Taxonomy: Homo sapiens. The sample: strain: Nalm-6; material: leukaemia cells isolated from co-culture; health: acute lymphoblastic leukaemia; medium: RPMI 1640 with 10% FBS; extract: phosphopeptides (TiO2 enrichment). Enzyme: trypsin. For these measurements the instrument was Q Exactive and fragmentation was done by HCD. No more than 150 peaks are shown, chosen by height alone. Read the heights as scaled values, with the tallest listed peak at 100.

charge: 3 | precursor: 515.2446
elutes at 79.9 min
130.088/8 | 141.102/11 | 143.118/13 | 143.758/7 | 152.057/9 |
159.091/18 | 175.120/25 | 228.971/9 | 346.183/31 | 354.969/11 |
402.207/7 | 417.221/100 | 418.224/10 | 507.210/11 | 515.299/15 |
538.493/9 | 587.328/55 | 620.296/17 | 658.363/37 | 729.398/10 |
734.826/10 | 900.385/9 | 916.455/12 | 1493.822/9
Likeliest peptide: GS[Phospho]GHWLPAAGLAGNR
Estimated probability: 0.99
Next best: none in contention
Modifications: phosphorylation on S2
Chemical formula: C64H99N22O21P
Calculated monoisotopic mass: 1542.7093 Da
Intensity explained: 69%
Source protein: Inactive tyrosine-protein kinase PRAG1 (PRAG1, Q86YV5)
Observed mass: 1542.712 Da
Order not fixed by the main ion series: G1-P7, G10-L11, G13-N14
Annotation:
imm W 159.091
y1 175.120
y3 346.183
y4 417.221
y4 isotope 418.224
b5-H3PO4 507.210
y6 587.328
b6-H3PO4 620.296
y7 658.363
y8 729.398